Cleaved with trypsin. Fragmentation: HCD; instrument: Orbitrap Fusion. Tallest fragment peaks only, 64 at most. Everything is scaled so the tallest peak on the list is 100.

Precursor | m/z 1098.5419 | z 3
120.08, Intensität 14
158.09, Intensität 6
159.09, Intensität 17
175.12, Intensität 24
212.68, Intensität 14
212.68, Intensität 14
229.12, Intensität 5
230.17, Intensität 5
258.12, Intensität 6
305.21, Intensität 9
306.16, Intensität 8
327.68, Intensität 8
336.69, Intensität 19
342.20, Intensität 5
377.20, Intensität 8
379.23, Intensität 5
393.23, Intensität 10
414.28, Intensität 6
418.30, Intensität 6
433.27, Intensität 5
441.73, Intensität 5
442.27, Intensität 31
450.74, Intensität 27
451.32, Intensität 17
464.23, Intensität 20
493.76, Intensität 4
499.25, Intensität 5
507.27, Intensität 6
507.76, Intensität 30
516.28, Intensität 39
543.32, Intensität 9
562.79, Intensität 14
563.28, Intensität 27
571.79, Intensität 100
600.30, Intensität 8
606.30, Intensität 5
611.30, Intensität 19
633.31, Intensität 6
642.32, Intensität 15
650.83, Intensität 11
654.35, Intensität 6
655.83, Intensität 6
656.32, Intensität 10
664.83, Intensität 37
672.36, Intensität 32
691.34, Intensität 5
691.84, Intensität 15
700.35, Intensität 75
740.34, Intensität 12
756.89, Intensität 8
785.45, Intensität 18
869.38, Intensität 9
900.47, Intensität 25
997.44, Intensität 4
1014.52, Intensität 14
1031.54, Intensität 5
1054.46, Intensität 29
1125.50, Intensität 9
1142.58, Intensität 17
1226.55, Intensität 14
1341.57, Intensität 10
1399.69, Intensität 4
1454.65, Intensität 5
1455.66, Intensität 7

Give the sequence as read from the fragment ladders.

The precursor sits at m/z 1098.5419 with charge 3+, so the neutral mass is 3292.604 Da.

y series from the C-terminal end, starting value H2O + H+ (19.018):
y1 175.12: +156.10 = R
y2 306.16: +131.04 = M
y3 377.20: +71.04 = A
y4 464.23: +87.03 = S
y5 611.30: +147.07 = F
y6 740.34: +129.04 = E
y7 869.38: +129.04 = E
y8 997.44: +128.06 = Q
y9 1054.46: +57.02 = G
y10 1125.50: +71.04 = A
y11 1226.55: +101.05 = T
y12 1341.57: +115.02 = D
y13 1454.65: +113.08 = L/I
From the last y ion to the intact peptide (MH+): 1838.96 = a gap (residues unknown)

b ions read from the N-terminal end; the starting point is a proton (1.007):
b1 442.27: +441.26 = H with the terminal +304.21
b2 543.32: +101.05 = T
b3 672.36: +129.04 = E
b4 785.45: +113.09 = L/I
b5 900.47: +115.02 = D
b6 1014.52: +114.05 = N
b7 1142.58: +128.06 = Q
b9 1399.69: +257.11 = maybe A + W, or E + Q; order not shown

Across the two ladders, b 1399.69 to the complement of y 1454.65: 440.28 = a gap (residues unknown)

From these steps alone: (+304.21)-HTELDNQ[gap 257.11][gap 440.28]LDTAGQEEFSAMR. Mass does not tell L from I, so L stands for either.

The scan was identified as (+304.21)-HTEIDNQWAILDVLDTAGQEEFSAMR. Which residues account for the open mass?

257.11 = WA (calculated 257.116)
440.28 = ILDV (calculated 440.263)
Calculated mass 3292.599 Da; observed 3292.604 Da.

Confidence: confident
Peak assignments: 120.08 -> imm(F), 158.09 -> y1-NH3, 159.09 -> imm(W), 175.12 -> y1, 229.12 -> ID internal, 258.12 -> WA internal, 305.21 -> cleaved tag, 306.16 -> y2, 327.68 -> b3-H2O++, 336.69 -> b3++, 342.20 -> ILD internal, 377.20 -> y3, 393.23 -> b4++, 414.28 -> a1, 441.73 -> b5-H2O++, 442.27 -> b1, 450.74 -> b5++, 464.23 -> y4, 499.25 -> b6-NH3++, 507.76 -> b6++, 543.32 -> b2, 562.79 -> b7-H2O++, 563.28 -> b7-NH3++, 571.79 -> b7++, 611.30 -> y5, 654.35 -> b3-H2O, 655.83 -> b8-H2O++, 656.32 -> b8-NH3++, 664.83 -> b8++, 672.36 -> b3, 691.34 -> b9-H2O++, 691.84 -> b9-NH3++, 700.35 -> b9++, 740.34 -> y6, 756.89 -> b10++, 785.45 -> b4, 869.38 -> y7, 900.47 -> b5, 997.44 -> y8, 1014.52 -> b6, 1054.46 -> y9, 1125.50 -> y10, 1142.58 -> b7, 1226.55 -> y11, 1341.57 -> y12, 1399.69 -> b9, 1454.65 -> y13, 1455.66 -> y13 isotope